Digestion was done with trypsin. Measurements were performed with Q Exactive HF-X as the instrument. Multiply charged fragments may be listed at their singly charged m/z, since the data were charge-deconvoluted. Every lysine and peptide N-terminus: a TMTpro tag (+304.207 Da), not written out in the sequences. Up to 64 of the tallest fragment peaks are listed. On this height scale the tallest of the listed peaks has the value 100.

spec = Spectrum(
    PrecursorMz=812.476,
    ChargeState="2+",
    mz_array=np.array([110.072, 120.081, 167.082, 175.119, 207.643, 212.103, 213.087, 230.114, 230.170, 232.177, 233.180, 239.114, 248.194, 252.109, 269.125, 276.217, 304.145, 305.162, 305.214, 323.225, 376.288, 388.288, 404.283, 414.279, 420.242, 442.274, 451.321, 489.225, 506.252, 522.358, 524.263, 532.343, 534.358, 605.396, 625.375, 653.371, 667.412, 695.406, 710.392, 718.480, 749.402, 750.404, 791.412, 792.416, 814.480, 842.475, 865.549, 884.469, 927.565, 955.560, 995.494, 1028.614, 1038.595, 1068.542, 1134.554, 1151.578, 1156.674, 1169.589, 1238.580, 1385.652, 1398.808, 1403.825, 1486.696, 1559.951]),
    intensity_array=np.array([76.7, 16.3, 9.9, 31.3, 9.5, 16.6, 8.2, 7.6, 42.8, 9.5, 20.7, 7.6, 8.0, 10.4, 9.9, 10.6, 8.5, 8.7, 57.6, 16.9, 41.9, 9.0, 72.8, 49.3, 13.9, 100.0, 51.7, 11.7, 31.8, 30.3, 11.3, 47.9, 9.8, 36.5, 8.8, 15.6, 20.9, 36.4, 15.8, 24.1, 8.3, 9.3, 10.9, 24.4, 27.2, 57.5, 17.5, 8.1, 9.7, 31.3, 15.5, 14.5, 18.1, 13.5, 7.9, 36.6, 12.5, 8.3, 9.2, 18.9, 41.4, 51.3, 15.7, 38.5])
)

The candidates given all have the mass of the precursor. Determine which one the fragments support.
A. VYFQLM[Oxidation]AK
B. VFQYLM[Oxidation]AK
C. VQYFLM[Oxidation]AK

Which one? C, VQYFLM[Oxidation]AK. In terms of matched b and y ions, the counts are 5 for A, 5 for B and 7 for C.

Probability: 99%
Peak identities:
m/z 404.283: b1
m/z 305.214: whole tag
m/z 842.475: b4
m/z 451.321: y1
m/z 532.343: b2
m/z 376.288: a1
m/z 605.396: y3-CH4SO
m/z 695.406: b3
m/z 955.560: b5
m/z 522.358: y2
m/z 814.480: a4
m/z 718.480: y4-CH4SO
m/z 667.412: a3
m/z 1038.595: b6-CH4SO
m/z 865.549: y5-CH4SO
m/z 120.081: immonium F
m/z 1028.614: y6-CH4SO
m/z 1156.674: y7-CH4SO
m/z 927.565: a5